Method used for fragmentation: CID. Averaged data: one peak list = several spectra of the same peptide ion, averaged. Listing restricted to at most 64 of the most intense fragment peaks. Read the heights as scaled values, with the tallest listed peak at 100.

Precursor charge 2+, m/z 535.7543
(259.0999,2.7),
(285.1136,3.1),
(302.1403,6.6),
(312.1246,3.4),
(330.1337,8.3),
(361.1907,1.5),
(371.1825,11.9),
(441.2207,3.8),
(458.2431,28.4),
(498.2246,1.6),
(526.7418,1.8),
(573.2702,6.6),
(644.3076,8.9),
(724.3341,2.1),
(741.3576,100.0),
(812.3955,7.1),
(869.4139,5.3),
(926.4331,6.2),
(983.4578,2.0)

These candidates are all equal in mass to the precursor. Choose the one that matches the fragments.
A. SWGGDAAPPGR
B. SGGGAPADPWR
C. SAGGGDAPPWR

Choose B, SGGGAPADPWR. Tally of matched b and y ions: 1 for A, 13 for B and 6 for C.

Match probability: 99%
Peak labels: 361.19 y2, 458.24 y3, 573.27 y4, 644.31 y5, 741.36 y6, 371.18 y6²⁺, 812.40 y7, 869.41 y8, 926.43 y9, 983.46 y10, 259.10 b4, 330.13 b5, 498.22 b7, 441.22 y3-NH3, 724.33 y6-NH3, 312.12 b5-H2O, 302.14 a5, 526.74 p-H2O²⁺